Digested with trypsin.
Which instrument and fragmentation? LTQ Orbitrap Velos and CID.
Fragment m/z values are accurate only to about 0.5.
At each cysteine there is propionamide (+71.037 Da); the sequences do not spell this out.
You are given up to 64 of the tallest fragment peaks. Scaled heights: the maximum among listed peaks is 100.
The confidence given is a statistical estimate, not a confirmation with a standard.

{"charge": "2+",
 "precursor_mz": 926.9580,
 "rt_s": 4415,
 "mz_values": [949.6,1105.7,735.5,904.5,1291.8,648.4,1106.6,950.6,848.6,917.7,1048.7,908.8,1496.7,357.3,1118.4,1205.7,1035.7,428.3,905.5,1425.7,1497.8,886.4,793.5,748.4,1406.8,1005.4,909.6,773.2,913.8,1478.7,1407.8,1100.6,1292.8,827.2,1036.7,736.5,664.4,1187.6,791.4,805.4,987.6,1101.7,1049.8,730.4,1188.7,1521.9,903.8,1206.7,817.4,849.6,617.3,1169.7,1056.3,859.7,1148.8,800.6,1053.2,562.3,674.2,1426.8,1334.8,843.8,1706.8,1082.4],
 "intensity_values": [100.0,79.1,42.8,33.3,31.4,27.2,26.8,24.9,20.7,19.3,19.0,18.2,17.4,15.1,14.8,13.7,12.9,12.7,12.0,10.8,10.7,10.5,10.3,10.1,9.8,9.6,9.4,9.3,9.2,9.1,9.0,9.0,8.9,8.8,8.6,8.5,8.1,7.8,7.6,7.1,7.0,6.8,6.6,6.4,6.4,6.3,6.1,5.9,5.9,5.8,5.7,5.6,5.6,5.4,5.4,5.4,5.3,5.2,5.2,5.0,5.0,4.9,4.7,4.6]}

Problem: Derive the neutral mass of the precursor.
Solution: 1851.901 Da. Working: subtract the proton mass 1.00728 from the m/z, then multiply by 2.

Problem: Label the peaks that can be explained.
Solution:
- 357.3: y3 +PIK
- 428.3: y4 +A
- 648.4: y6 +GY
- 735.5: y7 +S
- 848.6: y8 +L
- 949.6: y9 +T
- 1048.7: y10 +V
- 1105.7: y11 +G
- 1291.8: y12 +W
- 1406.8: y13 +D
- 1521.9: y14 +D
- 827.2: y15++ +M
- 562.3: b5
- 748.4: b6 +W
- 805.4: b7 +G
- 904.5: b8 +V
- 1005.4: b9 +T
- 1118.4: b10 +L
- 1205.7: b11 +S
- 1425.7: b13 +GY
- 1496.7: b14 +A
- 1706.8: b16 +PI
- 730.4: b6-H2O
- 886.4: b8-H2O
- 987.6: b9-H2O
- 1100.6: b10-H2O
- 1187.6: b11-H2O
- 1478.7: b14-H2O
- 736.5: y7 13C
- 849.6: y8 13C
- 905.5: b8 13C
- 950.6: y9 13C
- 1049.8: y10 13C
- 1101.7: b10-H2O 13C
- 1106.6: y11 13C
- 1188.7: b11-H2O 13C
- 1206.7: b11 13C
- 1292.8: y12 13C
- 1407.8: y13 13C
- 1426.8: b13 13C
- 1497.8: b14 13C

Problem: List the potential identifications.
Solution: {"ISMDDWGVTLSGYAPIK": "99%"}